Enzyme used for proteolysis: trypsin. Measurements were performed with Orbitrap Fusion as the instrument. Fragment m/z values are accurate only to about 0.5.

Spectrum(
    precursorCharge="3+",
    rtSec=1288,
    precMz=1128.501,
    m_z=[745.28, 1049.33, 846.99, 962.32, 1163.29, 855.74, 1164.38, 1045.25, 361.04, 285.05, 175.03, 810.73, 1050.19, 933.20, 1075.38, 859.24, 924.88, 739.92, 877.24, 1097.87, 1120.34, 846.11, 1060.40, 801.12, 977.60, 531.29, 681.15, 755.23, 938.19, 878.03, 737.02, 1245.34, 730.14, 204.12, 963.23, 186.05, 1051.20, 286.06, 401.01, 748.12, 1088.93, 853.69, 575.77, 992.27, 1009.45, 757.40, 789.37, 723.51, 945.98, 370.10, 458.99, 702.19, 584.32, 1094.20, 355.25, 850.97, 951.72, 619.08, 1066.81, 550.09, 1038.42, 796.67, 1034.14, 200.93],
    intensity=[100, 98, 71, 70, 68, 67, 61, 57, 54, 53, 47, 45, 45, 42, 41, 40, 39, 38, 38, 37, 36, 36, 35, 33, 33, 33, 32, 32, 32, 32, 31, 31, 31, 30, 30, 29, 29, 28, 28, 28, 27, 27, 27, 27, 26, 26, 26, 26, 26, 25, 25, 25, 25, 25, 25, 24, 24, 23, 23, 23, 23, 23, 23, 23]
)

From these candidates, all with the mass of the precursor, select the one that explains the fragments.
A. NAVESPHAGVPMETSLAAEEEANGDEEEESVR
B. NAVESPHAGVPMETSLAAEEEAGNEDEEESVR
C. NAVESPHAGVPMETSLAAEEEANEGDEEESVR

Select A (NAVESPHAGVPMETSLAAEEEANGDEEEESVR).

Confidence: confident
Ion assignments:
| m/z | ion |
|---|---|
| 1049.33 | y9+ |
| 962.32 | b10+ |
| 1163.29 | y10+ |
| 1164.38 | y10+ isotope |
| 361.04 | y3+ |
| 285.05 | b3+ |
| 175.03 | y1+ |
| 810.73 | b16++ |
| 1050.19 | y9+ isotope |
| 1075.38 | b21++ |
| 877.24 | y7+ |
| 1097.87 | y20++ |
| 963.23 | b10+ isotope |
| 186.05 | b2+ |
| 748.12 | y6+ |
| 992.27 | y8+ |
| 619.08 | y5+ |